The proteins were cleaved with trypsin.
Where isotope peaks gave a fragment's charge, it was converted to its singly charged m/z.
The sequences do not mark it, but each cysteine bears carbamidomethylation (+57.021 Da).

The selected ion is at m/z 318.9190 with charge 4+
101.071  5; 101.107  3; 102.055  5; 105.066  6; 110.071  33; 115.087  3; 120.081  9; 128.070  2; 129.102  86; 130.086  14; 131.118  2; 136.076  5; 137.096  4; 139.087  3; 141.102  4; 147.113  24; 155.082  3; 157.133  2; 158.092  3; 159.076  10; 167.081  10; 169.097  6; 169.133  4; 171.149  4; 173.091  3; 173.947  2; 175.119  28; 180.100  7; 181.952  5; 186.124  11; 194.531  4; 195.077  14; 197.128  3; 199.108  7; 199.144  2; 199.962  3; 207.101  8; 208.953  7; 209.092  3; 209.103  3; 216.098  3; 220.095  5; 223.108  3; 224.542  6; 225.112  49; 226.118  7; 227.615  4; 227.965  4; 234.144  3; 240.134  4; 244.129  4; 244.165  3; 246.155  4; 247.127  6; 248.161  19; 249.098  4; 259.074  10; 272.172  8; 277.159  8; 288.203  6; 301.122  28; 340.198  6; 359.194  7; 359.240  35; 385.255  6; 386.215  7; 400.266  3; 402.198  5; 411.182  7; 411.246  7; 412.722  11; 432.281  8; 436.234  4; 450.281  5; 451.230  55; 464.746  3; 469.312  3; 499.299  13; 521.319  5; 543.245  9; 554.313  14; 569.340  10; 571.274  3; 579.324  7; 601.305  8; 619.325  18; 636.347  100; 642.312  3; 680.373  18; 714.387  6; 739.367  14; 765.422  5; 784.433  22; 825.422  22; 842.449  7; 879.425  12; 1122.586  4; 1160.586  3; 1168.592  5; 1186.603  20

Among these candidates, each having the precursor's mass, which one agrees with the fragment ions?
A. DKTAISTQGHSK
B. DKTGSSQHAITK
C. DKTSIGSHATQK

B, i.e. DKTGSSQHAITK. Matching the b and y ions to the spectrum gives 7 for A, 10 for B and 5 for C.

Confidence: confident
Labelled peaks: 147.113 (y1), 248.161 (y2), 432.281 (y4), 569.340 (y5), 784.433 (y7), 436.234 (y8^2+), 464.746 (y9^2+), 244.129 (b2), 173.091 (b3^2+), 402.198 (b4), 129.102 (y1-18), 130.086 (y1-17), 680.373 (y6-17), 340.198 (y6-18^2+), 226.118 (b2-18), 101.071 (imm(Q)), 101.107 (imm(K)), 110.071 (imm(H))